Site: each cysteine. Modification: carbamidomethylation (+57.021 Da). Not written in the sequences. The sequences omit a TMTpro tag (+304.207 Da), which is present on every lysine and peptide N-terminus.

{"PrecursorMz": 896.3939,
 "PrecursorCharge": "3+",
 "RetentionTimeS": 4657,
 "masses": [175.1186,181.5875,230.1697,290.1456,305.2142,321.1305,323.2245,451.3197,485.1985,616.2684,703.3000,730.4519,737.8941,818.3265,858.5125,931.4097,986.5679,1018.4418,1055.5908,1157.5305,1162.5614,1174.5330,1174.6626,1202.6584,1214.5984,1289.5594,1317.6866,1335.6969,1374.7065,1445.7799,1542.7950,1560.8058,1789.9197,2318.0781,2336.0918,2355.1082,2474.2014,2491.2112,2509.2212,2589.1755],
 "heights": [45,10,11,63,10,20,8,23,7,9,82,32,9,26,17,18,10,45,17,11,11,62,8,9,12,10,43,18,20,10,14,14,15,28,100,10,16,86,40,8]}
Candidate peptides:
1. RTVS(ph)QQS(ph)FDGVSLDSGGPDDR (moderate)
2. RT(ph)VSQQS(ph)FDGVSLDSGGPDDR (very low)
Protein: MKIAA4127 protein (Bltp3a, Q570Z6)
Residues: 1173-1193
Taxon: Mus musculus
Precursor neutral mass: 2686.160 Da
Interpreted peaks under the best match:
703.3000  y7+
290.1456  y2+
1174.5330  y12+
1018.4418  y10+
175.1186  y1+
730.4519  b4-H3PO4+
818.3265  y8+
931.4097  y9+
858.5125  b5-H3PO4+
1289.5594  y13+
305.2142  intact tag
986.5679  b6-H3PO4+
616.2684  y6+
485.1985  y4-NH3+

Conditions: Sample from Mus musculus. Sample details: material: chondrocytes; extract: phosphopeptide enriched (Fe-NTA); fraction: 04. Digestion: trypsin. MS used: Orbitrap Fusion Lumos.